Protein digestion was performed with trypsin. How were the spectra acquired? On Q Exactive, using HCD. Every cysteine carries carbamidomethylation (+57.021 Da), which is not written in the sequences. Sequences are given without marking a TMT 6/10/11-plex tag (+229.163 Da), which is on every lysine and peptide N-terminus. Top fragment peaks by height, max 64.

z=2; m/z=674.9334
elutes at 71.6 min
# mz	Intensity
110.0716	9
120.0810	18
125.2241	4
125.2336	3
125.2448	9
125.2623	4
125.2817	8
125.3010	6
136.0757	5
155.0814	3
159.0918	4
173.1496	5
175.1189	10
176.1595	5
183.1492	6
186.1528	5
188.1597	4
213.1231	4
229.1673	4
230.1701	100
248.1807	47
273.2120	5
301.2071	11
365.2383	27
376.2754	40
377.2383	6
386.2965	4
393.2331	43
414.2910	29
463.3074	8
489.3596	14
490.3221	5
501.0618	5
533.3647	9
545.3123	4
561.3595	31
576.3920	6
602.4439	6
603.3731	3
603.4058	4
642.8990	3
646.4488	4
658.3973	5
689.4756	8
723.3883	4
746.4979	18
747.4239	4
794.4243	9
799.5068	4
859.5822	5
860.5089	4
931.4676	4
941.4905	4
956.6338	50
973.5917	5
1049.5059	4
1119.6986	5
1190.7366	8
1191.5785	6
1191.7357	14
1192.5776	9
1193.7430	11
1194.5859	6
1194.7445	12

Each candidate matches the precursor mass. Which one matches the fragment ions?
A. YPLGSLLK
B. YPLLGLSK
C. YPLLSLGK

Option A. Matched b and y ion counts: 12 for A, 9 for B and 7 for C.

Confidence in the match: almost certain
Peak identities:
136.0757  immonium Y
230.1701  whole tag
365.2383  a(1)
376.2754  y(1)
393.2331  b(1)
489.3596  y(2)
602.4439  y(3)
603.3731  b(3)
689.4756  y(4)
746.4979  y(5)
747.4239  b(5)
859.5822  y(6)
860.5089  b(6)
956.6338  y(7)
973.5917  b(7)